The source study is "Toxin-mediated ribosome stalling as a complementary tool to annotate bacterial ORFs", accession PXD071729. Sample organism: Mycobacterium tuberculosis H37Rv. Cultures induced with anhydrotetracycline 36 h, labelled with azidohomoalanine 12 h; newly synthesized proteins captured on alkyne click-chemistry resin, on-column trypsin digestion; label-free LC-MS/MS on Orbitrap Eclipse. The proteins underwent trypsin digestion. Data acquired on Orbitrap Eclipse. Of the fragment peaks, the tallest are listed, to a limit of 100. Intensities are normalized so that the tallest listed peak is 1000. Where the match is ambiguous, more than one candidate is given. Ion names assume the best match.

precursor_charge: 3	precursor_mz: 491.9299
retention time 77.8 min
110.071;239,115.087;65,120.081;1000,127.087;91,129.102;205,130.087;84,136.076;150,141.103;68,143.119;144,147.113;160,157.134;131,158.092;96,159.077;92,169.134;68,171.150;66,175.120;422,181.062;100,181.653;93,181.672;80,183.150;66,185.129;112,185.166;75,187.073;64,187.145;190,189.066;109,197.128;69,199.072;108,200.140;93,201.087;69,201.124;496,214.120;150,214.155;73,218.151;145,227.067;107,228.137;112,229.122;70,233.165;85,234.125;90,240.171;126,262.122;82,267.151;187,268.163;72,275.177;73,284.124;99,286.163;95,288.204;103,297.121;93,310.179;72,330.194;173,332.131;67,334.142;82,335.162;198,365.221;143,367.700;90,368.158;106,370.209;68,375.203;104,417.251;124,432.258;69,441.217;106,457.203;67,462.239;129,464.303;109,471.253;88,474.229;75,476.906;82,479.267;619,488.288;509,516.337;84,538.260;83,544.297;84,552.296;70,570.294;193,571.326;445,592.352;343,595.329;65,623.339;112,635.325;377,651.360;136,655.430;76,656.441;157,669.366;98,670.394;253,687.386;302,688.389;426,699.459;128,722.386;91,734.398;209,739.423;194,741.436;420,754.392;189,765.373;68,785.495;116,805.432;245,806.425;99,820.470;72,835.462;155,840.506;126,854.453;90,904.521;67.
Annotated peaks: y(1) +R = 175.120; y(3) +LE = 417.251; y(4) +A = 488.288; y(5) +M[Oxidation] = 635.325; y(6) +V = 734.398; y(6)^2+ = 367.700; y(7) +A = 805.432; y(11)^2+ = 552.296; b(2) +IA = 185.129; b(7) = 570.294; b(8) +V = 669.366; y(1)-NH3 = 158.092; y(4)-NH3 = 471.253; y(5)-CH4SO = 571.326; y(6)-CH4SO = 670.394; y(7)-CH4SO = 741.436; y(8)-CH4SO = 840.506; y(9)-H2O^2+ = 479.267; b(8)-H2O = 651.360; b(9)-H2O = 722.386; a(2) = 157.134; int GAV = 228.137
Possible peptides:
* IAEGAGAVAVM[Oxidation]ALER | 0.99
Modified residues: oxidation on M11; Calculated mass: 1472.7657 Da; Matched intensity: 33%; Cleavages seen: 9 of 14; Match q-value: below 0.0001; Protein's organism: Mycobacterium tuberculosis; Precursor neutral mass: 1472.768 Da; Order taken from the database: I1-A2, E3-G4, A5-A7, L13-E14